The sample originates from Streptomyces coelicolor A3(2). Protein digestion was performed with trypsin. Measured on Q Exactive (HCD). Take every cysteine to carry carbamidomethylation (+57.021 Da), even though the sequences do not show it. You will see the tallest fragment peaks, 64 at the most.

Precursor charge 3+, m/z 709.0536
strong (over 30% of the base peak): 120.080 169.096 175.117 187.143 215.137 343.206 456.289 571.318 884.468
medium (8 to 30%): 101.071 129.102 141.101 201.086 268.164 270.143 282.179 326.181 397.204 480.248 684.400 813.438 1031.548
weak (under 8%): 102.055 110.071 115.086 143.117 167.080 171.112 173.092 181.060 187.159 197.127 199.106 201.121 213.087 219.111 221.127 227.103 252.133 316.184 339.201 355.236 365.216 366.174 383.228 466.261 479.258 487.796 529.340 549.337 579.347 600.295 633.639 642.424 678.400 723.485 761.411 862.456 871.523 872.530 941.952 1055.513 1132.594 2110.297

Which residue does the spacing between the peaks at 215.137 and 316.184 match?
The residue mass of threonine (T) is 101.048, which matches the gap of 101.047.

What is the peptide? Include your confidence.
TITPALPAVETFAELDLPAR
Confidence: 0.99

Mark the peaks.
175.117 (y1) | 343.206 (y3) | 456.289 (y4) | 571.318 (y5) | 684.400 (y6) | 813.438 (y7) | 884.468 (y8) | 1031.548 (y9) | 1132.594 (y10) | 215.137 (b2) | 316.184 (b3) | 326.181 (y3-NH3) | 197.127 (b2-H2O) | 466.261 (b5-H2O) | 579.347 (b6-H2O) | 187.143 (a2) | 141.101 (int(PA-CO)) | 143.117 (int(AV-CO)) | 169.096 (int(PA)) | 171.112 (int(AV)) | 173.092 (int(AE-CO)) | 199.106 (int(TP)) | 201.086 (int(AE)) | 219.111 (int(FA)) | 252.133 (int(TPA-H2O)) | 268.164 (int(PAV)) | 270.143 (int(TPA)) | 282.179 (int(PAL)) | 383.228 (int(ITPA)) | 397.204 (int(PAVE)) | 549.337 (int(PALPAV)) | 102.055 (Imm-E) | 120.080 (Imm-F)

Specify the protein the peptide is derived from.
DEAD-box RNA helicase (SCO3732, Q9L0X2), residues 46 to 65.

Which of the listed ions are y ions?
y1, y3, y4, y5, y6, y7, y8, y9 and y10.